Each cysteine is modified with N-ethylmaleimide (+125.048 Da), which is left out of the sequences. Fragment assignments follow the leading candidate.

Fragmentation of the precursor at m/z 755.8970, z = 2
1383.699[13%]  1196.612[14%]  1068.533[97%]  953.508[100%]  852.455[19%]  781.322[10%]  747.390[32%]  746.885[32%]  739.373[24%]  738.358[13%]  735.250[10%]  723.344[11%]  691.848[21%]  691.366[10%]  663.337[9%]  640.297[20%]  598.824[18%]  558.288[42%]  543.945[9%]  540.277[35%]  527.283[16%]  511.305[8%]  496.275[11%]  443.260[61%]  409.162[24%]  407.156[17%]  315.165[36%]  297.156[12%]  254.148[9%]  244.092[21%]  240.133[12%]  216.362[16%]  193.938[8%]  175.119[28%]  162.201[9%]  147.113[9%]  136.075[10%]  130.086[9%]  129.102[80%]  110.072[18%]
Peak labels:
175.12 y1 +R
640.30 y5
739.37 y6 +V
852.46 y7 +I
953.51 y8 +T
1068.53 y9 +N(+0.98)
663.34 y11^2 +EK
691.85 y12^2 +G
315.17 b3 +KGE
443.26 b4 +K
558.29 b5 +N(+0.98)
297.16 b3-H2O
540.28 b5-H2O
746.89 precursor-H2O^2
747.39 precursor-NH3^2
136.08 Imm-Y
Candidate: KGEKN(+0.98)TIVTSYNR
Confidence: near certain, 99%
Mods: deamidation on N5
Molecular formula: C64H107N19O23
Theoretical neutral mass: 1509.7787 Da
Explained intensity: 61%
Backbone bonds with an ion: 9 of 12
Source protein: Aconitate hydratase, mitochondrial (Aco2, Q9ER34)
Location: 462-474
Organism: Rattus norvegicus

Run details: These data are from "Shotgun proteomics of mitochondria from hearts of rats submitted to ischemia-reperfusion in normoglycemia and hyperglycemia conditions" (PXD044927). The specimen is from Rattus norvegicus. Conditions of this sample: material: cardiac mitochondria; treatment: ex vivo ischemia-reperfusion; medium: hyperglycemic Krebs-Henseleit buffer. Peptides were generated by digestion with trypsin. The experiment used Q Exactive HF as its mass spectrometer.